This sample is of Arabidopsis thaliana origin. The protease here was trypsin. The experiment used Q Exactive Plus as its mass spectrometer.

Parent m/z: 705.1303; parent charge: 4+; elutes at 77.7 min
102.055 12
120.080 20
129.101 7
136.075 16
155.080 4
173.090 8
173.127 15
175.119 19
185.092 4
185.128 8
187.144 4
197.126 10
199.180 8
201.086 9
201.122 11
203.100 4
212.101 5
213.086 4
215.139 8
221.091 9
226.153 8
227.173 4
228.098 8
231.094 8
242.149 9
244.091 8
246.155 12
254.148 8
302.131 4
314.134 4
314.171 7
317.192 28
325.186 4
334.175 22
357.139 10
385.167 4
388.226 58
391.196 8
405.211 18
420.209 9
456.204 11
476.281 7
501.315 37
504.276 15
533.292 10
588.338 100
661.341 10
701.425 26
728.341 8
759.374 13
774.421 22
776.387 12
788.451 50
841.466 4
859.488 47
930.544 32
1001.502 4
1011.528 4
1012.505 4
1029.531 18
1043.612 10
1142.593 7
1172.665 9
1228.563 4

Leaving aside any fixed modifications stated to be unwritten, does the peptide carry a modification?
The answer is no.

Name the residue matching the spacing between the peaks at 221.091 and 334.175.
The gap equals 113.084 and corresponds to leucine or isoleucine (L/I), which has a residue mass of 113.084.

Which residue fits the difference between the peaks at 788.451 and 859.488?
Measured gap 71.037 versus residue mass 71.037: a match to alanine (A).

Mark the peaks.
175.119: y1 +R
246.155: y2 +A
317.192: y3 +A
388.226: y4 +A
501.315: y5 +L
588.338: y6 +S
701.425: y7 +L
788.451: y8 +S
859.488: y9 +A
930.544: y10 +A
1043.612: y11 +L
1172.665: y12 +E
221.091: b2 +YG
334.175: b3 +I
405.211: b4 +A
504.276: b5 +V
776.387: b8 +GNT
1029.531: b11 +PGV
1142.593: b12 +L
759.374: b8-NH3
1011.528: b11-H2O
1012.505: b11-NH3
476.281: a5
155.080: internal PG
173.090: internal TA
173.127: internal SL-CO
185.092: internal TT-H2O
185.128: internal IA
187.144: internal LT-CO
197.126: internal LT-H2O
201.086: internal AE
201.122: internal SL
203.100: internal TT
213.086: internal TE-H2O
215.139: internal LT
231.094: internal TE
242.149: internal GIA
254.148: internal PGV
302.131: internal TAE
314.171: internal AEL
102.055: E immonium
136.075: Y immonium

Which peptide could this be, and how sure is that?
1. YGIAVGNTPGVLTETTAELAASLSLAAAR (confidence 99%)

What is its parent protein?
Glycerate dehydrogenase HPR, peroxisomal (HPR, Q9C9W5), residues 108 to 136; the same sequence is also encoded elsewhere (other genes: 2).

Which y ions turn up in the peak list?
y1, y2, y3, y4, y5, y6, y7, y8, y9, y10, y11 and y12.

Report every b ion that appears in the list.
b2, b3, b4, b5, b8, b11 and b12.